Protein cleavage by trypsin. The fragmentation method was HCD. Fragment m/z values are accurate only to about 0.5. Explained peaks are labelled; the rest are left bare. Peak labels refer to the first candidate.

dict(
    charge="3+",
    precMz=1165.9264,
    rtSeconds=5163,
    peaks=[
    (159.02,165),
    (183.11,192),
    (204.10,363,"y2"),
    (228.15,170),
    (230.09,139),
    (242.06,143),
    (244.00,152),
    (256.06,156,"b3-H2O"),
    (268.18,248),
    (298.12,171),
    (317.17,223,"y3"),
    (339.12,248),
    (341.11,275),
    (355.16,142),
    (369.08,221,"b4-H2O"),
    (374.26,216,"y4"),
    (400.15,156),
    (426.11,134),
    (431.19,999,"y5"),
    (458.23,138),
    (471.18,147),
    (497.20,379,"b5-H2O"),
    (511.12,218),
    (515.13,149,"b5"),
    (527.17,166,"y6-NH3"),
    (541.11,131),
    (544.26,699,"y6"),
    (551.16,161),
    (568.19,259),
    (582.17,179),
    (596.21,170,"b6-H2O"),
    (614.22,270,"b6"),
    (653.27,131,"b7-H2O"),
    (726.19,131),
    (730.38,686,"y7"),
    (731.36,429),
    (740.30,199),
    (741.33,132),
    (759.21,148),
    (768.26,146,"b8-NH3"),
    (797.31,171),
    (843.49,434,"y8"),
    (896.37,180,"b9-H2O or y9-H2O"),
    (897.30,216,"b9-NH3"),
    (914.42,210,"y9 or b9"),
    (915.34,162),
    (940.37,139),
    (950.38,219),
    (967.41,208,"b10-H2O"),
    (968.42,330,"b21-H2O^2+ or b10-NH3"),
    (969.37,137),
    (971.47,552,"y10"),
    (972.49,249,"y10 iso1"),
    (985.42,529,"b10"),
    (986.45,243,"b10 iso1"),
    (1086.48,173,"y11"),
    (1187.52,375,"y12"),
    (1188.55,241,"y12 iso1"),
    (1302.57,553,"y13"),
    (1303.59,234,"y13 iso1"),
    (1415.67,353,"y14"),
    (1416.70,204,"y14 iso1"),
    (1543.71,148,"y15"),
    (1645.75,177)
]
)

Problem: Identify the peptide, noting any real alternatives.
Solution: {"EGSLQVGNEAPVTGSSPLGATQLDTDGALWLGGLGK": "99%"}